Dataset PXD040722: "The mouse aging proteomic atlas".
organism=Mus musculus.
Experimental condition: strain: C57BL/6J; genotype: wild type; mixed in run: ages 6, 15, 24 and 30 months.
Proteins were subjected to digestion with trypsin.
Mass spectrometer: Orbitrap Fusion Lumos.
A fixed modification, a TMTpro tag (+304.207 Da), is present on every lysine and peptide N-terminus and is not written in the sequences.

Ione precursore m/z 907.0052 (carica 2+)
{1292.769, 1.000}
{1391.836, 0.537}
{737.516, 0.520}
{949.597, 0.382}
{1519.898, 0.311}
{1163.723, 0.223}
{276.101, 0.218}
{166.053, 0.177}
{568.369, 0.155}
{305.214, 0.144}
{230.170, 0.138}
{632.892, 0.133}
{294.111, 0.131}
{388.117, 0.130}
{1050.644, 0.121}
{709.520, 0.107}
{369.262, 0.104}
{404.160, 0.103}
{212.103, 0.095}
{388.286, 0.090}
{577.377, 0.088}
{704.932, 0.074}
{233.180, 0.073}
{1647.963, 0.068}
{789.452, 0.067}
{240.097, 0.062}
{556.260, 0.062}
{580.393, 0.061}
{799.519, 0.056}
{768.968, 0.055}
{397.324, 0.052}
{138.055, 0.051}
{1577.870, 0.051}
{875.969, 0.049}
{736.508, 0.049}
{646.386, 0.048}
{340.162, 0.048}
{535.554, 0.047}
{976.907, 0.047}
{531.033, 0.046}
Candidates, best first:
- KPDTIEVQQM[+15.9949] [99%]
Modified residues: oxidation on M10 | Molecular formula: C66[13C]14H135N15[15N]4O25S | Share of listed intensity explained: 69% | Bonds covered: 8 of 9 | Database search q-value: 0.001 | Precursor neutral mass: 1811.996 Da | Cleavage: one end was not made by the enzyme | Order not shown by the fragments: P2-D3
Fragment assignments:
| m/z | ion |
|---|---|
| 1292.769 | b6 |
| 1391.836 | b7 |
| 737.516 | b1 |
| 949.597 | b3 |
| 1519.898 | b8 |
| 1163.723 | b5 |
| 276.101 | y2-18 |
| 166.053 | y1 |
| 305.214 | intact tag |
| 294.111 | y2 |
| 1050.644 | b4 |
| 709.520 | a1 |
| 404.160 | y3-18 |
| 1647.963 | b9 |
| 556.260 | int. PDTIE |